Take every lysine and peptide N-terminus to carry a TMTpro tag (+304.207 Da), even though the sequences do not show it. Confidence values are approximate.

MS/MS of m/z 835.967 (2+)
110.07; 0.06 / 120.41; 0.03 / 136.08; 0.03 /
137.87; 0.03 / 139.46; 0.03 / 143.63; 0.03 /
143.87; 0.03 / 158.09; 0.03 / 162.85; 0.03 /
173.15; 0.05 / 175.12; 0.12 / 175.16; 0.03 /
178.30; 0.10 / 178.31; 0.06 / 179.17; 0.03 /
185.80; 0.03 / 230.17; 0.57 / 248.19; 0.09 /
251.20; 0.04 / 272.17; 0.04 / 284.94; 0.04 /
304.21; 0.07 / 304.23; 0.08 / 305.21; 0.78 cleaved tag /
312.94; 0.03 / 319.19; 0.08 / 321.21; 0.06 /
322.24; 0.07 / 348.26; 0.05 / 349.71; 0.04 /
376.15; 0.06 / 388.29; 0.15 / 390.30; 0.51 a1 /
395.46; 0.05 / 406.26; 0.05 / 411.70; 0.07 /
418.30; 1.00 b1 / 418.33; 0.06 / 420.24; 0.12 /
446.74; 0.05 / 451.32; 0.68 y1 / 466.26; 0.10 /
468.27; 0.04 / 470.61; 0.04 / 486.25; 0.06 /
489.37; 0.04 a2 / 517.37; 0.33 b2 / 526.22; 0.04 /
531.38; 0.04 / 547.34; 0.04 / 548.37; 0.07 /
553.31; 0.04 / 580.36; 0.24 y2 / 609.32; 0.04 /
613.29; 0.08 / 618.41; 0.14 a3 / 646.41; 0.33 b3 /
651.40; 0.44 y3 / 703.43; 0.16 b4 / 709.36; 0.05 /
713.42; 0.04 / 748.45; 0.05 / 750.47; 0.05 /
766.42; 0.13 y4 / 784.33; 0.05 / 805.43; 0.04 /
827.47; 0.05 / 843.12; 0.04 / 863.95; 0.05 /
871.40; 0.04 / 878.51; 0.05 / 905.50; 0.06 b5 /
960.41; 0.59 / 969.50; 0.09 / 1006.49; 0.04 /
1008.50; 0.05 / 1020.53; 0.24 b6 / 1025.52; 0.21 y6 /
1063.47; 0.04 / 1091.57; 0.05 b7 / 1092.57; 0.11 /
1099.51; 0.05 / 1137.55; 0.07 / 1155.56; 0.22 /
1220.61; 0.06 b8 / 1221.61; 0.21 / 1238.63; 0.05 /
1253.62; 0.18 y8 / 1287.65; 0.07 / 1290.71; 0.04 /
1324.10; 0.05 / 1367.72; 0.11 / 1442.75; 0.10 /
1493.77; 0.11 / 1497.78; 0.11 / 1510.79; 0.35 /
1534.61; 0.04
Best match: IVEGW(ox)DAEK [high, 90%]
Molecular formula: C63[13C]14H121N13[15N]4O23; Explained intensity: 47%; Source protein: Prothrombin (F2, P19221); Species: Mus musculus

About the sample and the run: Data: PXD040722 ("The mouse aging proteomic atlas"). In terms of species, the sample is from Mus musculus. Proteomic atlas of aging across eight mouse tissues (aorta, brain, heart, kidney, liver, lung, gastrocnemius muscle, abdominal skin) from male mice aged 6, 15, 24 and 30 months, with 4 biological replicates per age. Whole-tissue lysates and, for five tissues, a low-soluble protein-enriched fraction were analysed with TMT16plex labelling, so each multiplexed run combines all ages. The sample: strain: C57BL/6J; genotype: wild type; mixed in run: ages 6, 15, 24 and 30 months. Proteolysis: trypsin. Instrument: Orbitrap Fusion Lumos.